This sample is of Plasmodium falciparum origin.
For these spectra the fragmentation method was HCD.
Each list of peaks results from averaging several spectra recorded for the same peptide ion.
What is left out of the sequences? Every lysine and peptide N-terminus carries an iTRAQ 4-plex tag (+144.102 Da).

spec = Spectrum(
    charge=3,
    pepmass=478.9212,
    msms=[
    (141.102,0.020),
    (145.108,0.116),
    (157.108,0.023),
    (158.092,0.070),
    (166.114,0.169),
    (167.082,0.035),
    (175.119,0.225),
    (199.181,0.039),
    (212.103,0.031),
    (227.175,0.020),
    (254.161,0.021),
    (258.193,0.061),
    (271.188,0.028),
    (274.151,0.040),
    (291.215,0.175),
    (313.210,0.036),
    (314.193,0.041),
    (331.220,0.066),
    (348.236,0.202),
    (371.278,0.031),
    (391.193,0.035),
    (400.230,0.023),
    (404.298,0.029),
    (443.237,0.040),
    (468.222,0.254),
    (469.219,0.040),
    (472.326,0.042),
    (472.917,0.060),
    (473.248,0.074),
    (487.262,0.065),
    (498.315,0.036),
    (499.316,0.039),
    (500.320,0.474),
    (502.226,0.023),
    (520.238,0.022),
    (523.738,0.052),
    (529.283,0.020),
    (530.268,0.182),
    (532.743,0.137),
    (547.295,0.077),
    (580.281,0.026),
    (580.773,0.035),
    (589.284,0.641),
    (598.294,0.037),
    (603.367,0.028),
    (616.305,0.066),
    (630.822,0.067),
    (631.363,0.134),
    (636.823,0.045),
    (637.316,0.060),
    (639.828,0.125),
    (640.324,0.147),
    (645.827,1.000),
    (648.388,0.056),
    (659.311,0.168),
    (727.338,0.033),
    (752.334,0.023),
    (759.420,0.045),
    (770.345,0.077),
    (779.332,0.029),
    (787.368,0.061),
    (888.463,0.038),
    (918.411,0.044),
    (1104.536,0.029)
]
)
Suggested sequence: LLEMQESERR 99%
Elemental formula: C56[13C]3H103N18[15N]O20S
Monoisotopic mass: 1433.7418 Da
Explained intensity: 59%
Order not fixed by the main ion series: S7-E8
Peaks accounted for: tag ion (145.108) | y1-H2O+ (157.108) | y1-NH3+ (158.092) | y2++ (166.114) | y1+ (175.119) | b1+ (258.193) | y4++ (274.151) | y2-H2O+ (313.210) | y2-NH3+ (314.193) | y2+ (331.220) | b2+ (371.278) | y3-NH3+ (443.237) | y7++ (468.222) | a3+ (472.326) | precursor-H2O+++ (472.917) | precursor-NH3+++ (473.248) | b3+ (500.320) | int(LEMQ) (502.226) | y8-H2O++ (523.738) | y4-H2O+ (529.283) | y4-NH3+ (530.268) | y8++ (532.743) | y4+ (547.295) | y9-H2O++ (580.281) | y9-NH3++ (580.773) | y9++ (589.284) | a4+ (603.367) | b9++ (630.822) | b4+ (631.363) | y5-NH3+ (659.311) | b5+ (759.420) | y6-NH3+ (787.368) | b6+ (888.463) | y7-NH3+ (918.411) | b8+ (1104.536)